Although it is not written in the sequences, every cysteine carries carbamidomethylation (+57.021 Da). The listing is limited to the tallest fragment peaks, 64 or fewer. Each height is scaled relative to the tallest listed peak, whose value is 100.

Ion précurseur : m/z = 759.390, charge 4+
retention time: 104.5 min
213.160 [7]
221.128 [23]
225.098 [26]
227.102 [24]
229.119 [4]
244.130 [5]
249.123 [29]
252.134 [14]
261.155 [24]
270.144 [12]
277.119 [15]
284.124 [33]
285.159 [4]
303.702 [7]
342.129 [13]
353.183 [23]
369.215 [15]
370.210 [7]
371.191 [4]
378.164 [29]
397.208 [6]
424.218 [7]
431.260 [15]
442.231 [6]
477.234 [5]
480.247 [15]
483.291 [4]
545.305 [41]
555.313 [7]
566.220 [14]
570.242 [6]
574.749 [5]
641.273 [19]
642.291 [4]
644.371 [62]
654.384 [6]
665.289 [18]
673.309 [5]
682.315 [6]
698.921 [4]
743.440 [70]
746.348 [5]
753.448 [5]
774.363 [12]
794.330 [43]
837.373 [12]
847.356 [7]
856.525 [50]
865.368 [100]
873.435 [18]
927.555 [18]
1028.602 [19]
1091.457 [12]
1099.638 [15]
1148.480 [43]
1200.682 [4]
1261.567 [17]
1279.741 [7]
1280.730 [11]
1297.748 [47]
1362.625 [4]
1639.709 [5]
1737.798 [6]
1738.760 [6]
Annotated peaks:
213.160: int. IV
221.128: int. TF-CO
225.098: b2
227.102: int. PE
229.119: int. EV
244.130: y2-NH3
249.123: int. TF
252.134: int. PTA-H2O
261.155: y2
270.144: int. PTA
277.119: int. FE
284.124: int. PEG
342.129: int. PDE
369.215: int. VPTA
370.210: int. VVNG
371.191: int. PTAT
378.164: int. TFE
397.208: int. VEAP
431.260: y4
442.231: int. PTATA
477.234: int. TFEV
545.305: y5
555.313: int. PTATAI
566.220: b5
570.242: int. PDEVE
574.749: b11++
641.273: int. PDEVEA
644.371: y6
665.289: b6
743.440: y7
746.348: b14-H2O++
794.330: b7
837.373: a8
847.356: b8-H2O
856.525: y8
865.368: b8
927.555: y9
1028.602: y10
1091.457: b10
1099.638: y11
1148.480: b11
1200.682: y12
1261.567: b12
1279.741: y13-H2O
1280.730: y13-NH3
1297.748: y13
1362.625: b13
1737.798: b16
Plausible peptides:
  SHPDEVEAPEGITFEVPTATAIVVNGINK [confident]
Calculated monoisotopic mass: 3033.5295 Da
Matched intensity: 88%
Bonds covered: 20 of 28
Observed mass: 3033.531 Da

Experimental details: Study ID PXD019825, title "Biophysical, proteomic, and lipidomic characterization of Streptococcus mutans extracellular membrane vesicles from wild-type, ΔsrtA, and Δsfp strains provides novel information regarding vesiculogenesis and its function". Sample origin: Streptococcus mutans serotype C. Digestion: trypsin. The peptides were measured on Q Exactive HF.